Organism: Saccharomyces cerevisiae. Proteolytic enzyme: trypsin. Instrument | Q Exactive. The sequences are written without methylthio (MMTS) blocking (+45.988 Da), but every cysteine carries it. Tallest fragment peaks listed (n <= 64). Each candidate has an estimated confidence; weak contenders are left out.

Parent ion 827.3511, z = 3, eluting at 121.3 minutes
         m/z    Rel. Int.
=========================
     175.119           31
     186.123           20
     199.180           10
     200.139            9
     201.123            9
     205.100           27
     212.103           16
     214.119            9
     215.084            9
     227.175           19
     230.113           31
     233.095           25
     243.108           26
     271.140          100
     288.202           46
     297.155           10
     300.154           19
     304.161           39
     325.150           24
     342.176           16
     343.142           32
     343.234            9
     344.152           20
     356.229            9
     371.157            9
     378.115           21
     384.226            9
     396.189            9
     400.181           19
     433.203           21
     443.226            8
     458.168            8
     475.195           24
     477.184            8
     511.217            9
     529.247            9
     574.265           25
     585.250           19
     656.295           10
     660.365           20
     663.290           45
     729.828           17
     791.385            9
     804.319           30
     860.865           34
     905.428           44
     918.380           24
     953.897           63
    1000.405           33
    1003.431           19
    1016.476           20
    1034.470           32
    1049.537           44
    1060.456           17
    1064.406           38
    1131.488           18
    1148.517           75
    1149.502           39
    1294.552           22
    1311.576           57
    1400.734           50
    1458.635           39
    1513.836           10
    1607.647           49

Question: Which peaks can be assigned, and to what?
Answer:
175.119,y1+
304.161,y2+
433.203,y3+
663.290,y5+
791.385,y6+
905.428,y7+
1034.470,y8+
1148.517,y9+
1311.576,y10+
656.295,y10++
1458.635,y11+
729.828,y11++
1607.647,y12+
804.319,y12++
860.865,y13++
918.380,y14++
953.897,y15++
1003.431,y16++
1060.456,y17++
233.095,b2+
475.195,b4+
574.265,b5+
1131.488,y9-NH3+
1294.552,y10-NH3+
215.084,b2-H2O+
343.142,b3-H2O+
458.168,b4-NH3+
205.100,a2+
186.123,internal-NV-CO
212.103,internal-TQ-H2O
214.119,internal-NV
230.113,internal-TQ
243.108,internal-QN
300.154,internal-ADI
342.176,internal-QNV
344.152,internal-TQN
378.115,internal-DIC
400.181,internal-NVAD
443.226,internal-TQNV

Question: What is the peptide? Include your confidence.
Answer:
1) MTQNVADICFYNENKTEEER | 90%

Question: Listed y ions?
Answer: y1, y2, y3, y5, y6, y7, y8, y9, y10, y11, y12, y13, y14, y15, y16 and y17.

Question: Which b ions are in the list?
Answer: b2, b4 and b5.